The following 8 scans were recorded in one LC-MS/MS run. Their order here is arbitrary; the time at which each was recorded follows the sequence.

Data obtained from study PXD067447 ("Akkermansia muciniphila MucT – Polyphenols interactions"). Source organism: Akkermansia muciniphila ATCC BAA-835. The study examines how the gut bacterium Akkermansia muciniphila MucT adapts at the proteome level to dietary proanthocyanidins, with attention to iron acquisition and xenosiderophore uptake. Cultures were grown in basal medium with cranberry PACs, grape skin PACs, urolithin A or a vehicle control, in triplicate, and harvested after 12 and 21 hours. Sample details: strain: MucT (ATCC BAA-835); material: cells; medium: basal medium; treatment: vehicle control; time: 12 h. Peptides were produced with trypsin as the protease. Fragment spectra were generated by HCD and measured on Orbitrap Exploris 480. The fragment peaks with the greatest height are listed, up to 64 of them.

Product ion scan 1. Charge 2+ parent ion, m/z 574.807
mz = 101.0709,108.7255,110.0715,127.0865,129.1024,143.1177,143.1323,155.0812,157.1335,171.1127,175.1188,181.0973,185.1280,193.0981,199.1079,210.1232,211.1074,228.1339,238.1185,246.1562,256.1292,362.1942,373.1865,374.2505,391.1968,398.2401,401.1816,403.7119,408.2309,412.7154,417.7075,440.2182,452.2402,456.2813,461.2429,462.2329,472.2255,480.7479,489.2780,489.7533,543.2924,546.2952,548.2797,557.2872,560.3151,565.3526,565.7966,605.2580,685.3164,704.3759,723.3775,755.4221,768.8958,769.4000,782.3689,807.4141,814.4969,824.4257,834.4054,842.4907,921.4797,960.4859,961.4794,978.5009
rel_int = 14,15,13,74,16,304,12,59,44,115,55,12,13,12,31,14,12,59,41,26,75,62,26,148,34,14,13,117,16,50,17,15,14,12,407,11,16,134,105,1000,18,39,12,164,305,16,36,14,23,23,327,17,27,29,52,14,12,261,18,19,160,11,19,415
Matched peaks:
mz,ion
489.7533,y9^2
978.5009,y9
461.2429,y8^2
723.3775,y6
560.3151,y5
143.1177,a2
824.4257,y7
921.4797,y8
374.2505,y3
480.7479,y9-18^2
403.7119,y7-18^2
171.1127,b2
489.2780,y4
256.1292,int(GPT)
127.0865,int(GP-28)
362.1942,y6^2
228.1339,b3
155.0812,int(GP)
175.1188,y1
412.7154,y7^2
238.1185,int(GPT-18)
546.2952,y10^2
565.7966,p-18^2
199.1079,int(PT)
246.1562,y2
961.4794,y9-17
543.2924,y5-17
210.1232,b3-18
181.0973,int(PT-18)
960.4859,y9-18
Sequences that fit: {"GIGPTYADKAR": "near certain"}
Recorded at 11.6 min

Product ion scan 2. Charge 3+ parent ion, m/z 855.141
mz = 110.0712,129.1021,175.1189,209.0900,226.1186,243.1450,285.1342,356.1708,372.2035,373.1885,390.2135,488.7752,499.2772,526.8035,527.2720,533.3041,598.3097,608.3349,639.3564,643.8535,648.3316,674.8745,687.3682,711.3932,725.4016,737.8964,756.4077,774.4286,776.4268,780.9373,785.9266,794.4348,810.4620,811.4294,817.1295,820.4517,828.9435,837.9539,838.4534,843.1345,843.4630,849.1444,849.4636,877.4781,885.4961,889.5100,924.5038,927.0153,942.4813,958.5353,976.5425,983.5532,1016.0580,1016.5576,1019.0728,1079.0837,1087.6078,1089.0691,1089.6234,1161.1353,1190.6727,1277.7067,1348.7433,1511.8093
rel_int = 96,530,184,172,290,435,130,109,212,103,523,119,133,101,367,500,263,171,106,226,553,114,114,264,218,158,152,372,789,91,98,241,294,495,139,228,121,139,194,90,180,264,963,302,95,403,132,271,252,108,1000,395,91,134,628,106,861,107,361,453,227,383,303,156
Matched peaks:
mz,ion
976.5425,y9
849.4636,p-17^3
1087.6078,y20^2
776.4268,y7
1019.0728,y19^2
648.3316,y6
390.2135,b3
533.3041,y5
1161.1353,y21^2
243.1450,b2
889.5100,y8
983.5532,y18^2
1277.7067,y12
774.4286,y21^3
527.2720,b4
1089.6234,y10
1348.7433,y13
877.4781,y16^2
810.4620,b7
226.1186,b2-17
927.0153,y17^2
711.3932,b6
598.3097,b5
794.4348,b14^2
820.4517,y15^2
1190.6727,y11
643.8535,b11^2
725.4016,y20^3
372.2035,b3-18
838.4534,b15^2 iso1
175.1189,y1
608.3349,b10^2
737.8964,b13^2
1511.8093,y14
756.4077,y14^2
837.9539,b15^2
1016.5576,b18^2 iso1
499.2772,a4
924.5038,b8
285.1342,int(FH)
828.9435,b15-18^2
488.7752,y9^2
674.8745,y13^2
687.3682,b12^2
356.1708,int(FHA)
958.5353,b17^2
639.3564,y12^2
1079.0837,y20-17^2
373.1885,b3-17
526.8035,b9^2
785.9266,b14-17^2
110.0712,H immonium
885.4961,b16-18^2
1016.0580,b18^2
Sequences that fit: {"NKFHALVNKYASTLSIKDSLSAR": "near certain"}
Recorded at 27.8 min

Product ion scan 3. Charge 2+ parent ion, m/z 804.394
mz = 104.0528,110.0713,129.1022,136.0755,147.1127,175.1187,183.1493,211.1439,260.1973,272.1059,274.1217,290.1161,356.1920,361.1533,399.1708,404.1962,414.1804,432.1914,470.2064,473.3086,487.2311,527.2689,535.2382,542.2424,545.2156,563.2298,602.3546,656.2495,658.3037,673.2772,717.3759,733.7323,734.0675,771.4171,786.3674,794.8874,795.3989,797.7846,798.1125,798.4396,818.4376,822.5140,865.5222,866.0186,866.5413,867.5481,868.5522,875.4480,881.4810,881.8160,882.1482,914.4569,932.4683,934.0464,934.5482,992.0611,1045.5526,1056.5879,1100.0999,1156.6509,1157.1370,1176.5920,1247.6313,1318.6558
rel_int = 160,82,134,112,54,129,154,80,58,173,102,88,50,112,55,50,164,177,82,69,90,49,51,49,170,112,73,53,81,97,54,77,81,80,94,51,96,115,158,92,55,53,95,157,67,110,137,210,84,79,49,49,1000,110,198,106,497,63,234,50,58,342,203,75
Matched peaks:
mz,ion
932.4683,y9
1045.5526,y10
1176.5920,y11
875.4480,y8
1247.6313,y12
432.1914,b5
272.1059,b3-18
545.2156,b6-18
414.1804,b5-18
104.0528,M immonium
129.1022,y1-18
361.1533,b4
563.2298,b6
274.1217,int(MAA)
290.1161,b3
658.3037,b7-18
1318.6558,y13
602.3546,y5
473.3086,y4
260.1973,y2
147.1127,y1
717.3759,y6
535.2382,a6
404.1962,a5
914.4569,y9-18
Sequences that fit: {"GTMAAMIGGTDENVIK": "near certain"}
Recorded at 29.1 min

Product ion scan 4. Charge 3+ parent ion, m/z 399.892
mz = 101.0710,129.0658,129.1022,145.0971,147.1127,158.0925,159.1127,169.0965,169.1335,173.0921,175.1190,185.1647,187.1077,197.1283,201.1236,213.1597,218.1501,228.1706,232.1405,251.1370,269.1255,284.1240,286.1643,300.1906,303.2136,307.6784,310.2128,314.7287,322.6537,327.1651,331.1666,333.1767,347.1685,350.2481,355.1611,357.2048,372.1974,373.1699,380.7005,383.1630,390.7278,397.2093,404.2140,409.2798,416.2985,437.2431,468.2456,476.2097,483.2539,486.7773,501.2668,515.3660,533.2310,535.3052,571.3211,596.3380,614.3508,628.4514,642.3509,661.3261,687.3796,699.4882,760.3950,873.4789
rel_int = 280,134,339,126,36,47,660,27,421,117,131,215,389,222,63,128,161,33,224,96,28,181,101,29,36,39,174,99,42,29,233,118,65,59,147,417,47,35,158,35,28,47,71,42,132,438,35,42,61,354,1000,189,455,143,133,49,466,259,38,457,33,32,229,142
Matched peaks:
mz,ion
661.3261,y6
533.2310,y5
437.2431,y8^2
357.2048,y10^3
486.7773,y9^2
101.0710,a2
331.1666,y6^2
760.3950,y7
232.1405,y2
310.2128,int(PVL)
380.7005,y7^2
535.3052,y10^2
873.4789,y8
129.0658,b2
175.1190,y1
347.1685,y3
158.0925,y1-17
409.2798,int(PVLV)
322.6537,y6-17^2
476.2097,y4
Sequences that fit: {"GAPVLVKGEDGR": "near certain"}
Probable co-eluting peptide: SVIPADAK/2 at m/z 400.73, with y1 147.1127, b2 187.1077, y2 218.1501, b3 300.1906, y3 333.1767, y4 404.2140, y5 501.2668, y6 614.3508
Recorded at 11.9 min

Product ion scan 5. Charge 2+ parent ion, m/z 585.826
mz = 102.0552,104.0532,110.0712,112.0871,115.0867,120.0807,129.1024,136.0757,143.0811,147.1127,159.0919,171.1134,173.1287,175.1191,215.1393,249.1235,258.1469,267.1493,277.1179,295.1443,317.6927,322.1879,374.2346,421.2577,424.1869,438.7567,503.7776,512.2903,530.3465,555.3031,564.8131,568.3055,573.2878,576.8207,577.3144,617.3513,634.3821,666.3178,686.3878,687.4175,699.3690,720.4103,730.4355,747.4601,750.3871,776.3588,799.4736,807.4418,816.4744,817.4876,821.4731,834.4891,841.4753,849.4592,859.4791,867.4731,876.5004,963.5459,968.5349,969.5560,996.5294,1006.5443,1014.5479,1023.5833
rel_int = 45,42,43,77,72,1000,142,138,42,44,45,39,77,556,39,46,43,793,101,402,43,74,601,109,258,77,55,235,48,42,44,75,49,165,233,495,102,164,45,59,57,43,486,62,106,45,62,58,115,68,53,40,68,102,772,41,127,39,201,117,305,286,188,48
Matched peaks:
mz,ion
120.0807,F immonium
267.1493,a2
859.4791,y7-17
374.2346,y6^2
175.1191,y1
617.3513,y5-17
730.4355,y6-17
295.1443,b2
996.5294,b8
1006.5443,y8-17
424.1869,b3
512.2903,y8^2
577.3144,p-17^2
968.5349,a8
576.8207,p-18^2
876.5004,y7
421.2577,y3
750.3871,b6
634.3821,y5
849.4592,b7
277.1179,int(FE)
438.7567,y7^2
112.0871,R-17 immonium
322.1879,y2
747.4601,y6
503.7776,y8-17^2
1023.5833,y8
249.1235,int(FE-28)
102.0552,E immonium
317.6927,y5^2
171.1134,int(LG)
Sequences that fit: {"FFELGRVFR": "near certain"}
Recorded at 33.6 min

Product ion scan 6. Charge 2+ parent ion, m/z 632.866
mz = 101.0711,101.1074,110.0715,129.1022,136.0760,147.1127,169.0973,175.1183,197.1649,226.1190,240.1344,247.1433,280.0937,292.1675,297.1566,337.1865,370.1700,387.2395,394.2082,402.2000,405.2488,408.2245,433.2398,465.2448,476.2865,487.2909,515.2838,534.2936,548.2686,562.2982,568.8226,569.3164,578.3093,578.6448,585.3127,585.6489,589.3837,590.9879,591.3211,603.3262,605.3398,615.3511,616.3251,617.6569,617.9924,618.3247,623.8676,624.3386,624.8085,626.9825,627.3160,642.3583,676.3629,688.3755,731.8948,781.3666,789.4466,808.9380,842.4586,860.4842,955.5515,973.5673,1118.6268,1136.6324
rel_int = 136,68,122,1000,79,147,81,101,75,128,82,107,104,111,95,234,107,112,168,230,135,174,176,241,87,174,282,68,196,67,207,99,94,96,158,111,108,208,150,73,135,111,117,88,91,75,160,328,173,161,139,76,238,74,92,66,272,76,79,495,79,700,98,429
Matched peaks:
mz,ion
129.1022,y1-18
973.5673,y9
860.4842,y8
1136.6324,y10
789.4466,y7
676.3629,y6
402.2000,int(KDGT)
568.8226,y10^2
548.2686,y5
433.2398,y4
487.2909,y9^2
623.8676,p-18^2
147.1127,y1
101.0711,Q immonium
405.2488,b3
387.2395,b3-18
292.1675,b2
1118.6268,b10
476.2865,b4
955.5515,y9-18
136.0760,Y immonium
101.1074,a1
Sequences that fit: {"KYLALKDGTQK": "near certain"}
Recorded at 10.1 min

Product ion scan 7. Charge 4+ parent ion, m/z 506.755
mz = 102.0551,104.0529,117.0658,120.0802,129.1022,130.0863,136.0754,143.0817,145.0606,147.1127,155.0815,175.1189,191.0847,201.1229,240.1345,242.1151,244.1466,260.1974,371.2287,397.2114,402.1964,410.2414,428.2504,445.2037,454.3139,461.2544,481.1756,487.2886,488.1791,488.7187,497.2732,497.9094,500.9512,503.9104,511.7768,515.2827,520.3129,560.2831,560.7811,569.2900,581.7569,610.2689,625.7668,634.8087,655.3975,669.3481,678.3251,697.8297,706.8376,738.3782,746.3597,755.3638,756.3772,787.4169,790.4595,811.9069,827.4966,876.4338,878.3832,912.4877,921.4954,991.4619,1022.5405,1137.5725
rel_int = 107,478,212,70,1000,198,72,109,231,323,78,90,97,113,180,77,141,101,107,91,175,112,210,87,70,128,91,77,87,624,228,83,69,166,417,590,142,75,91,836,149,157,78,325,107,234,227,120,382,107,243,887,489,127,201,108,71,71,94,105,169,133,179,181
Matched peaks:
mz,ion
129.1022,y1-18
755.3638,y13^2
569.2900,y9^2
515.2827,b5
104.0529,M immonium
511.7768,y8^2
706.8376,y12^2
634.8087,y10^2
147.1127,y1
746.3597,y13-18^2
145.0606,b2
497.2732,b5-18
678.3251,y11^2
117.0658,a2
428.2504,int(GEKL)
790.4595,y6
130.0863,y1-17
1137.5725,y9
1022.5405,y8
402.1964,b4
921.4954,y7
503.9104,y13^3
520.3129,y4
461.2544,y7^2
697.8297,y12-18^2
811.9069,y14^2
371.2287,int(EKL)
738.3782,b8-18
102.0551,E immonium
260.1974,y2
560.7811,y9-17^2
488.1791,int(PGSMD)
155.0815,int(PG)
242.1151,int(PGS)
487.2886,a5
560.2831,y9-18^2
136.0754,Y immonium
Sequences that fit: {"SGEKLPGSMDTMNRPYLK": "near certain"}
Recorded at 22.1 min

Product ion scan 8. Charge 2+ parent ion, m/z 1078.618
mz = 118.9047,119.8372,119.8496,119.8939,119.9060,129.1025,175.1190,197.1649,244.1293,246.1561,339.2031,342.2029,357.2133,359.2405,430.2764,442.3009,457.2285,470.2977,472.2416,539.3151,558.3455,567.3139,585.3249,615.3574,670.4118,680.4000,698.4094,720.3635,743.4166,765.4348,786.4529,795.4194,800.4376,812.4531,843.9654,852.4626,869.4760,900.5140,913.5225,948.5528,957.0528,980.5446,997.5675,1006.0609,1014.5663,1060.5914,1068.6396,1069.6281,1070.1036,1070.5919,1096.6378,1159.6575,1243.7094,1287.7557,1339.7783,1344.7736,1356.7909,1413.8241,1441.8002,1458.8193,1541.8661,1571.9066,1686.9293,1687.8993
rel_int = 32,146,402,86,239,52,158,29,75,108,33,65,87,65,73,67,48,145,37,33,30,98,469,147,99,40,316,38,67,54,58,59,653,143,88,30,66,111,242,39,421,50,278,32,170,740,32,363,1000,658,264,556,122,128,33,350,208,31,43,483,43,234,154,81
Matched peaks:
mz,ion
1070.1036,p-17^2
1060.5914,y10
800.4376,y8
1159.6575,y11
1458.8193,y14
585.3249,b5
957.0528,y18^2
1344.7736,y13
698.4094,b6
997.5675,b9
1096.6378,b10
913.5225,y9
1571.9066,y15
1356.7909,b12
1014.5663,y19^2
175.1190,y1
1686.9293,y16
615.3574,y6
470.2977,b4
812.4531,b7
1287.7557,y12
1243.7094,b11
900.5140,y17^2
246.1561,y2
670.4118,a6
567.3139,b5-18
843.9654,y16^2
357.2133,b3
244.1293,b2
430.2764,y4
743.4166,y7
442.3009,a4
869.4760,b8
359.2405,y3
342.2029,int(DLL)
795.4194,b7-17
786.4529,y15^2
980.5446,b9-17
457.2285,int(DLLD)
1541.8661,b14
1441.8002,y14-17
680.4000,b6-18
339.2031,b3-18
1006.0609,y19-17^2
1068.6396,a10
1413.8241,b13
Sequences that fit: {"KDLLDINGKVFIGQGQAIAR": "near certain"}
Recorded at 30.5 min